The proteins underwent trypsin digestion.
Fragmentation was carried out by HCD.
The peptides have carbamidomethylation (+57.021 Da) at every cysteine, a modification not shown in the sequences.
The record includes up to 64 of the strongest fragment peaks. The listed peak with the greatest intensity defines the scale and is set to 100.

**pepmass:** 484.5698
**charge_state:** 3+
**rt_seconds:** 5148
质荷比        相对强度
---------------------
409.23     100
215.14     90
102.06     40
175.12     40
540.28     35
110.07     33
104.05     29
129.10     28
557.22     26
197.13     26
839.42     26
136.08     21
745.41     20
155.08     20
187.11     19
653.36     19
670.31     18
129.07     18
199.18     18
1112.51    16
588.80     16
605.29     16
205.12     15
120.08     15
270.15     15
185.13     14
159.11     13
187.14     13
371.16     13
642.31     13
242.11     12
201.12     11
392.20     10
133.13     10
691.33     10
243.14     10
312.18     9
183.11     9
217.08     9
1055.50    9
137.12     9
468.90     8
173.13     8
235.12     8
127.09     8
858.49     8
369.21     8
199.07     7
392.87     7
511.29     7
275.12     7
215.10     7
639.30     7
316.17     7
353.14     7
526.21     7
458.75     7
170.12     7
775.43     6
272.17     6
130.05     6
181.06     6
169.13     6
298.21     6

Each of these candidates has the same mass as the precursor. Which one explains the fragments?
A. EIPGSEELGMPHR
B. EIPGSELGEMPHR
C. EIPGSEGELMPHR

Answer: C
Ion types: b and y; matched: 11 for A, 11 for B and 13 for C.

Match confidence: very high, 99%
Ions assigned: 102.06 -> a1, 104.05 -> Imm-M, 110.07 -> Imm-H, 127.09 -> int(PG-28), 155.08 -> int(PG), 175.12 -> y1, 199.07 -> int(SE-18), 205.12 -> y3^2, 215.14 -> a2, 217.08 -> int(SE), 235.12 -> int(PH), 242.11 -> int(PGS), 243.14 -> b2, 312.18 -> y2, 371.16 -> int(PGSE), 392.20 -> y3-17, 409.23 -> y3, 540.28 -> y4, 557.22 -> int(PGSEGE), 605.29 -> y11^2, 639.30 -> b12^2, 642.31 -> a7, 653.36 -> y5, 670.31 -> b7, 839.42 -> y7, 1055.50 -> y9, 1112.51 -> y10